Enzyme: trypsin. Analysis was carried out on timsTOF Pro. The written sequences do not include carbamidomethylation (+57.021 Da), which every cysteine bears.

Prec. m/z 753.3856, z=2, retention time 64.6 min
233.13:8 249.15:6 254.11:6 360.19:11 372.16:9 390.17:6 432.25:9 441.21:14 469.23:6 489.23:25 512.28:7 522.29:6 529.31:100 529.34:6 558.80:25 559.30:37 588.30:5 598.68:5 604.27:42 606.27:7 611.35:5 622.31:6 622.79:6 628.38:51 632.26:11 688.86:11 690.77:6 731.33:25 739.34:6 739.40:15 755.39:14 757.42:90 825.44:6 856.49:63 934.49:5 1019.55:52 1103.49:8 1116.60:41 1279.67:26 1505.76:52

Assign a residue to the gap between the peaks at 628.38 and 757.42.
They sit 129.04 apart, and that matches glutamate (E) (residue mass 129.04).

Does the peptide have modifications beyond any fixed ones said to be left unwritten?
None.

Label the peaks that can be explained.
529.31 is y5; 757.42 is y7; 856.49 is y8; 1019.55 is y9; 1505.76 is p; 628.38 is y6; 1116.60 is y10; 1279.67 is y11; 731.33 is b6-H2O; 558.80 is y10++; 489.23 is internal-PYVE; 739.40 is y7-H2O; 360.19 is internal-PYV; 688.86 is y12++; 432.25 is y4; 372.16 is b3-H2O; 512.28 is y5-NH3; 390.17 is b3; 588.30 is internal-PYVEV; 611.35 is y6-NH3

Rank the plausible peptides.
EPYPYVEVPGVTR, probability 99%

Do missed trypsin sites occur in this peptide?
Missed sites: 0.